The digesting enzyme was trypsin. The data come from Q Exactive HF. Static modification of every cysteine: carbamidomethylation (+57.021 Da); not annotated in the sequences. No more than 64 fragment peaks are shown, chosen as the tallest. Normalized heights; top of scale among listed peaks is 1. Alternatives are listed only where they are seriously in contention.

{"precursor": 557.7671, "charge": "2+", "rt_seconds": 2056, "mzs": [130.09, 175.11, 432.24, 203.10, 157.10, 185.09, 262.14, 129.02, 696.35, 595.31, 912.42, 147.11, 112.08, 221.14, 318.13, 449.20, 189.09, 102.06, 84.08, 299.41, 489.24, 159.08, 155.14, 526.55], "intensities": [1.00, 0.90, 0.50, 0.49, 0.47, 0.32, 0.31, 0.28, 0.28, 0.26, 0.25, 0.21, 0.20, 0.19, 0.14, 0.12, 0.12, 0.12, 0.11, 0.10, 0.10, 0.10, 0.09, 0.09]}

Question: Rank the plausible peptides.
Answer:
1. TTSETYGLDK, probability 0.99

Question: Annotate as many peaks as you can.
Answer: 130.09 (y1-NH3) | 175.11 (a2) | 432.24 (y4) | 203.10 (b2) | 185.09 (b2-H2O) | 262.14 (y2) | 696.35 (y6) | 595.31 (y5) | 912.42 (y8) | 147.11 (y1) | 318.13 (int(TSE)) | 449.20 (int(YGLD)) | 189.09 (int(TS)) | 102.06 (immonium E) | 84.08 (immonium K-NH3)

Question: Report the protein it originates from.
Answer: Glutamate dehydrogenase (gdhA, A0A0H2ZR49, Streptococcus pneumoniae), residues 415 to 424.

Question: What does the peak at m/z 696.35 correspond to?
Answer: m/z 696.35 is due to y6, that is, the last 6 residues (TYGLDK), charge 1+.

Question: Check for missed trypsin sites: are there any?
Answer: Zero.